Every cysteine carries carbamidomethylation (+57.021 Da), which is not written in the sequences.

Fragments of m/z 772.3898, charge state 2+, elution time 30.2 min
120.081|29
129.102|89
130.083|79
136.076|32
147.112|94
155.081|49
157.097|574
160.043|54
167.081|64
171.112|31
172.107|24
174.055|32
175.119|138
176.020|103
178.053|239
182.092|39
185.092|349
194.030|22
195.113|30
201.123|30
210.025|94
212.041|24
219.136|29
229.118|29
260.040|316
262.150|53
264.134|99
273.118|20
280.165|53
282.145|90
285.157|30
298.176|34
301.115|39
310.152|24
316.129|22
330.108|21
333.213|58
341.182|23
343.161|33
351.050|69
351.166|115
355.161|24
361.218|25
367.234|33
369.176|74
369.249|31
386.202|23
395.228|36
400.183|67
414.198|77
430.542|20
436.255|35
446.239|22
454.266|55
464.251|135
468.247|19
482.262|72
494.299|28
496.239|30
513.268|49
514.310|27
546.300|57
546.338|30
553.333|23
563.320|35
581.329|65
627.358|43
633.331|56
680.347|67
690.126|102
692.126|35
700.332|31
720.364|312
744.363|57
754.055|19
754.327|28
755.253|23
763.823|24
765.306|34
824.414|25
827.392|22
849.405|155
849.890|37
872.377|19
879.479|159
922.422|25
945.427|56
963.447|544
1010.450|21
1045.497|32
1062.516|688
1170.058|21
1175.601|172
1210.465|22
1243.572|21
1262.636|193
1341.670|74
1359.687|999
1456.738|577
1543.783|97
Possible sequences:
#1 SPPSIVNESSGQVSR | 0.99
Error: +0.8 ppm; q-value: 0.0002; Protein: EF-hand domain-containing protein (LOC112278942, A0A2K1L344); Protein positions: 149-163; Observed mass: 1542.765 Da; Residues whose order the peaks leave open: G11-Q12
Annotation:
175.119	y1
262.150	y2
361.218	y3
546.300	y5
633.331	y6
720.364	y7
849.405	y8
963.447	y9
1062.516	y10
1175.601	y11
1262.636	y12
1359.687	y13
680.347	y13^2
1456.738	y14
185.092	b2
282.145	b3
369.176	b4
482.262	b5
581.329	b6
824.414	b8
1045.497	y10-NH3
1341.670	y13-H2O
167.081	b2-H2O
264.134	b3-H2O
351.166	b4-H2O
464.251	b5-H2O
563.320	b6-H2O
157.097	a2
341.182	a4
454.266	a5
553.333	a6
195.113	internal PP
201.123	internal SI
273.118	internal SGQ
280.165	internal PSI-H2O
285.157	internal GQV
298.176	internal PSI
343.161	internal VNE
395.228	internal PPSI
494.299	internal PPSIV

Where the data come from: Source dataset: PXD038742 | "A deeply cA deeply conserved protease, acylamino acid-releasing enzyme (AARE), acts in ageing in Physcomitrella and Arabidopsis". Protonema extracts; anti-GFP (GFP-Trap) immunoprecipitation of Citrine-tagged AARE; SDS-PAGE band excision or on-bead trypsin digestion, C18 StageTips; nanoLC-MS/MS on Orbitrap Q Exactive Plus; Mascot and MaxQuant label-free quantification. Conditions of this sample: organism: Physcomitrella patens. Digestion enzyme: trypsin.